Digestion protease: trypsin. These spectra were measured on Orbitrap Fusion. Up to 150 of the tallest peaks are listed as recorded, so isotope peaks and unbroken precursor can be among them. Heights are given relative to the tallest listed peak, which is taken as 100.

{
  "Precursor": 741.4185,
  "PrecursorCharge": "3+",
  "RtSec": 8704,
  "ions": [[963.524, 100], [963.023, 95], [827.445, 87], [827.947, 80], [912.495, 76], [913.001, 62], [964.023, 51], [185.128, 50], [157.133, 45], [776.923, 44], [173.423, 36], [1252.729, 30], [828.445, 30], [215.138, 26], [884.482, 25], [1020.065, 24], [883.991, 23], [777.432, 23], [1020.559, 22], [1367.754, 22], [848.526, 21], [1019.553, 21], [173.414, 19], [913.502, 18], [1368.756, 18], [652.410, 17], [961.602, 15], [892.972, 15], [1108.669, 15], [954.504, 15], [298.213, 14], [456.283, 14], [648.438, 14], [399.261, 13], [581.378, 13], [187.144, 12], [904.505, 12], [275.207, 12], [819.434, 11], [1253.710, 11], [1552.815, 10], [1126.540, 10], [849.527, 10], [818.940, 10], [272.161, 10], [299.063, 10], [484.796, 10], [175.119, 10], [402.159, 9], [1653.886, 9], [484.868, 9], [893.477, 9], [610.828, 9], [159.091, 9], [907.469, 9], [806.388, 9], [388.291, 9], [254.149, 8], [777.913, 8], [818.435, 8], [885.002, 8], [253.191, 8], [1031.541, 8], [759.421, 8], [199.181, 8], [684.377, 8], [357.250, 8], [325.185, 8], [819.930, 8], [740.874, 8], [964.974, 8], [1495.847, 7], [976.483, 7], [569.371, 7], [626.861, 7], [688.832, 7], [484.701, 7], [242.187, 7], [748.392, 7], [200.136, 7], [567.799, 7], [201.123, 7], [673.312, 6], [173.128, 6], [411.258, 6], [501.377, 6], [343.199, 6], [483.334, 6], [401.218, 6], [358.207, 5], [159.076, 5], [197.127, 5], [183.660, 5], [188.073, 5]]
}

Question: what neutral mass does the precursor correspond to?
The value is 2221.234 Da, the product of (m/z − 1.00728) and 3.

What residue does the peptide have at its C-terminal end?
That is lysine (K).

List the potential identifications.
  ALITGITGQDGSFLAEFLLKK, probability 0.99

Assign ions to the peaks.
ion	m/z
a2	157.133
int(TG)	159.076
b2	185.128
int(IT-CO)	187.144
int(IT-H2O)	197.127
int(IT)	215.138
int(LK)	242.187
int(ITG-H2O)	254.149
int(ITG)	272.161
y2	275.207
b3	298.213
y3	388.291
b4	399.261
int(TGQD)	402.159
b5	456.283
y4	501.377
b6	569.371
y11++	626.861
y5	648.438
b7-H2O	652.410
y12++	684.377
y14++	776.923
y15-H2O++	818.435
y15-NH3++	818.940
y15-NH3++ M+1	819.434
y15-NH3++ M+2	819.930
y15++	827.445
y15++ M+1	827.947
y15++ M+2	828.445
y7	848.526
y7 M+1	849.527
y16++	883.991
y17++	912.495
y17++ M+1	913.001
y17++ M+2	913.502
y18-NH3++	954.504
y8	961.602
y18++	963.023
y18++ M+1	963.524
y18++ M+2	964.023
y19++	1019.553
y9	1108.669
y11	1252.729
y12	1367.754
y12 M+1	1368.756
y14	1552.815
y15	1653.886